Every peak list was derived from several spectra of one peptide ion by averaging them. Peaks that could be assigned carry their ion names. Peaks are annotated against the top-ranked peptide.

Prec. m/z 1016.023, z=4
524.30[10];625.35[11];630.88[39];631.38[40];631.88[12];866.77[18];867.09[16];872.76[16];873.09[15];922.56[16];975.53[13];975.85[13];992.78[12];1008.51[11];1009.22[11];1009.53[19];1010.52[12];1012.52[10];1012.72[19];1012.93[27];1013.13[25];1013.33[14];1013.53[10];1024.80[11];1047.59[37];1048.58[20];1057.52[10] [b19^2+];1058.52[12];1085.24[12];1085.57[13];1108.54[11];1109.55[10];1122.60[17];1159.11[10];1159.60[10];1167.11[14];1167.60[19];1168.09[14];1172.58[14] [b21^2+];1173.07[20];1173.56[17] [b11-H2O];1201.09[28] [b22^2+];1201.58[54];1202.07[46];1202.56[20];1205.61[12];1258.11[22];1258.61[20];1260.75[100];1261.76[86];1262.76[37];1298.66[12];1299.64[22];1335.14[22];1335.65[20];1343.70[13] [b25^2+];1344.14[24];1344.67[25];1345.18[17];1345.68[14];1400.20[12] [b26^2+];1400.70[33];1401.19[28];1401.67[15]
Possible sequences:
  SEADIAAEFTRLEHIEATETEGITALPGAIALLN[+0.9840]HLN[+0.9840]K: 0.90
Mods: deamidation on N34 and deamidation on N37
Theoretical neutral mass: 4060.0641 Da
Explained intensity: 7%
Order not shown by the fragments: S1-E19, T20-E21, I23-A25, P27-K38

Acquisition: Material from Escherichia coli was analysed. Fragmentation method: HCD. Fragments were measured at unit resolution, so match them within 0.5 m/z.